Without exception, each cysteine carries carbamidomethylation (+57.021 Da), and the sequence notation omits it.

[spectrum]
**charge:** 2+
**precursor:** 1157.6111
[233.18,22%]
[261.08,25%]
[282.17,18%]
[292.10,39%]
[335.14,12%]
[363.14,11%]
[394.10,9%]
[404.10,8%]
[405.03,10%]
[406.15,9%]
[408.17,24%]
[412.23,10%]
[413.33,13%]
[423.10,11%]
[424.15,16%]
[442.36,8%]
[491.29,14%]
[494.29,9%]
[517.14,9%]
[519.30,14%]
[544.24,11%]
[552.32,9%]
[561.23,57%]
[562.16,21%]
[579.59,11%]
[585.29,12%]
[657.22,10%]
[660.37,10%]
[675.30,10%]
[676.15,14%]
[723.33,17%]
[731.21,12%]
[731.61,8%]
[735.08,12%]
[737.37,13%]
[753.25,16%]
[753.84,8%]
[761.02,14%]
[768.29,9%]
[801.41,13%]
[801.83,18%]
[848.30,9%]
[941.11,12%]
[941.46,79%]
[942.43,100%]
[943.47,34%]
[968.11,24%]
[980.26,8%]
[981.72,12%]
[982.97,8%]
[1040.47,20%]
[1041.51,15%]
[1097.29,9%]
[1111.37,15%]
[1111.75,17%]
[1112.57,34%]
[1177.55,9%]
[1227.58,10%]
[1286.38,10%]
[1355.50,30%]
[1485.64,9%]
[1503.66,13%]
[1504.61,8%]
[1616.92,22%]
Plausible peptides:
- FLYQFLFEDAVPLAVPTSTR (secure)
Monoisotopic mass: 2313.2045 Da | Matched intensity: 43% | Measured neutral mass: 2313.208 Da
Peak annotations: {"233.18": "a2", "261.08": "b2", "363.14": "y3", "424.15": "b3", "544.24": "y5-NH3", "552.32": "b4", "561.23": "y5", "562.16": "y5+i", "660.37": "y6", "731.21": "y7", "941.46": "y9", "942.43": "b7-NH3", "943.47": "b7-NH3+i", "1040.47": "y10", "1041.51": "y10+i", "1355.50": "y13 or b11-H2O"}

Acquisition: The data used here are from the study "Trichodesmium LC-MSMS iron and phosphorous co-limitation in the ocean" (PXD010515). Organism: Trichodesmium erythraeum IMS101. Sample details: strain: IMS101. The enzyme used for digestion was trypsin. For these measurements the instrument was Orbitrap Fusion. Fragment m/z values are accurate only to about 0.5.